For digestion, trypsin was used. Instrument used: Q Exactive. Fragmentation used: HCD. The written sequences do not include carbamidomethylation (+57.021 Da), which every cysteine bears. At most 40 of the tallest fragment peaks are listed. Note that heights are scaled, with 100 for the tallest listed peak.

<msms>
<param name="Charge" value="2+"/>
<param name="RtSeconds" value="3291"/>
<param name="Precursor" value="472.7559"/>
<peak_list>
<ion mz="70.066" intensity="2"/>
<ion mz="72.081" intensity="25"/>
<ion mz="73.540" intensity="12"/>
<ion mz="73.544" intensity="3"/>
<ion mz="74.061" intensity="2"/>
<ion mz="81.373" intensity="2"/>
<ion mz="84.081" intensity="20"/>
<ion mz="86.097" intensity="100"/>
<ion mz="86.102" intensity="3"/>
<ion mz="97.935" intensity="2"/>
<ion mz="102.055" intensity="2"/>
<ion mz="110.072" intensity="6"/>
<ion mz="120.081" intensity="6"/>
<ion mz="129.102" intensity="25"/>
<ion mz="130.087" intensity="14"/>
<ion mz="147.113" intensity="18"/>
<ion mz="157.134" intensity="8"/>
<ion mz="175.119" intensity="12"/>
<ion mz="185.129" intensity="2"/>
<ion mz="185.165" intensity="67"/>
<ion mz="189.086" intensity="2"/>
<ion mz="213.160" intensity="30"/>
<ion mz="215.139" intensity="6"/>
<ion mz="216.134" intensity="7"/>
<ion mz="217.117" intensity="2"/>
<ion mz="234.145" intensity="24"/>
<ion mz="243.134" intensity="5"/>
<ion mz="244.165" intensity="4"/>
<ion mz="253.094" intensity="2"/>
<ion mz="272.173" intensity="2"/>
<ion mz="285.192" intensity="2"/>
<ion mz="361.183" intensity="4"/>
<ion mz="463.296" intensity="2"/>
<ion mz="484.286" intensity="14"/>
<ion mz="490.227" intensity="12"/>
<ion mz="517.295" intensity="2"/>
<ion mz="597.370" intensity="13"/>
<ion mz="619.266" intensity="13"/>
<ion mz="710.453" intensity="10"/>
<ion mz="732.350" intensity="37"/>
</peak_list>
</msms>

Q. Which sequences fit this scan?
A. LVLEEADR - secure, 99%

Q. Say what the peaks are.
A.
| m/z | ion |
|---|---|
| 86.097 | imm L/I |
| 185.165 | a2 |
| 732.350 | y6 |
| 213.160 | b2 |
| 72.081 | imm V |
| 619.266 | y5 |
| 490.227 | y4 |
| 175.119 | y1 |
| 215.139 | internal LE-CO |
| 243.134 | internal LE |
| 361.183 | y3 |
| 102.055 | imm E |

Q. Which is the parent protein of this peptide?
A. T-complex protein 1 subunit delta (NEMVEDRAFT_v1g176357, A7T288), residues 343 to 350.

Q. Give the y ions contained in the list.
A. y1, y3, y4, y5 and y6.